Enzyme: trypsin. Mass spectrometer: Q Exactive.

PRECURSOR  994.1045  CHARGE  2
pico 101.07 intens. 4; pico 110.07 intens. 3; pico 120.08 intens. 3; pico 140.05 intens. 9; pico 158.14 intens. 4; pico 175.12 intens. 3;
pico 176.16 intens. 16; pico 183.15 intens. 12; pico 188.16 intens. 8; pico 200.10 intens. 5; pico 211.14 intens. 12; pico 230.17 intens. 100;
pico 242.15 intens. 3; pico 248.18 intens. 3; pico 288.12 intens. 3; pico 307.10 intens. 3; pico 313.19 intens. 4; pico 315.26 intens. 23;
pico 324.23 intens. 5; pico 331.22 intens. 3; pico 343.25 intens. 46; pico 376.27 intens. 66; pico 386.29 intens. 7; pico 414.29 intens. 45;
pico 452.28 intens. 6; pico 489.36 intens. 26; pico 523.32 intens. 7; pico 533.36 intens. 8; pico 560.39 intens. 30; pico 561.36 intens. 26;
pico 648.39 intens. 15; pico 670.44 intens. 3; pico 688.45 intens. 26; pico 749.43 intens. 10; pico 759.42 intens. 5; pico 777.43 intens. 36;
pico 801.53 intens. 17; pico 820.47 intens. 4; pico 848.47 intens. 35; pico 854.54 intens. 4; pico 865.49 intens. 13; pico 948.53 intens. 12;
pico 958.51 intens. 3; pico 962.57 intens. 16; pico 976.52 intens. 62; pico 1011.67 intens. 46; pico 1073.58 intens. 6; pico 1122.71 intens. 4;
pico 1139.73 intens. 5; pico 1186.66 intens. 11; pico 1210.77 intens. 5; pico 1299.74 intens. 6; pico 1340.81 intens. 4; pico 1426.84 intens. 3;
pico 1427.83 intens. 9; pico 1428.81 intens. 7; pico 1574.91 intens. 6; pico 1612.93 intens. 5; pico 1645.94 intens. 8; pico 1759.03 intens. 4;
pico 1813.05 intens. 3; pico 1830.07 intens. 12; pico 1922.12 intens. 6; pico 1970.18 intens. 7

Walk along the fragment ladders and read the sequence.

Precursor m/z 994.1045 at 2+ works out to 1986.194 Da neutral mass.

y series (read from the C-terminus; start 19.018, water plus a proton):
y1 376.27: +357.25 = K(+229.16)
y2 489.36: +113.09 = L/I
y3 560.39: +71.03 = A
y4 688.45: +128.06 = Q
y5 801.53: +113.08 = L/I
y7 1011.67: +210.14 = a gap consistent with L/I + P
y8 1139.73: +128.06 = Q
y9 1210.77: +71.04 = A
y11 1426.84: +216.07 = a gap consistent with D + T, or E + S
Difference between MH+ and the last y ion: 560.36 = an unread stretch

b ions read from the N-terminal end; the starting point is a proton (1.007):
b1 343.25: +342.24 = L/I with the terminal +229.16
b2 414.29: +71.04 = A
b3 561.36: +147.07 = F
b4 648.39: +87.03 = S
b5 777.43: +129.04 = E
b6 848.47: +71.04 = A
b7 976.52: +128.05 = Q
b8 1073.58: +97.06 = P
b9 1186.66: +113.08 = L/I
b10 1299.74: +113.08 = L/I

The matching peptide is (tmt)-LAFSEAQPIIQAIK(tmt); 1986.192 Da is its calculated mass. Note that the steps do not separate L from I.

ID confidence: 99%
Marked peaks: 101.07 = imm(Q) | 120.08 = imm(F) | 183.15 = internal PI-CO | 200.10 = internal AQ | 211.14 = internal PI | 230.17 = tag ion | 242.15 = internal IQ | 288.12 = internal SEA | 313.19 = internal IQA | 315.26 = a1 | 324.23 = internal PII | 343.25 = b1 | 376.27 = y1 | 386.29 = a2 | 414.29 = b2 | 452.28 = internal QPII | 489.36 = y2 | 523.32 = internal PIIQA | 533.36 = a3 | 560.39 = y3 | 561.36 = b3 | 648.39 = b4 | 670.44 = y4-H2O | 688.45 = y4 | 749.43 = a5 | 759.42 = b5-H2O | 777.43 = b5 | 801.53 = y5 | 820.47 = a6 | 848.47 = b6 | 948.53 = a7 | 958.51 = b7-H2O | 976.52 = b7 | 1011.67 = y7 | 1073.58 = b8 | 1122.71 = y8-NH3 | 1139.73 = y8 | 1186.66 = b9 | 1210.77 = y9 | 1299.74 = b10 | 1426.84 = y11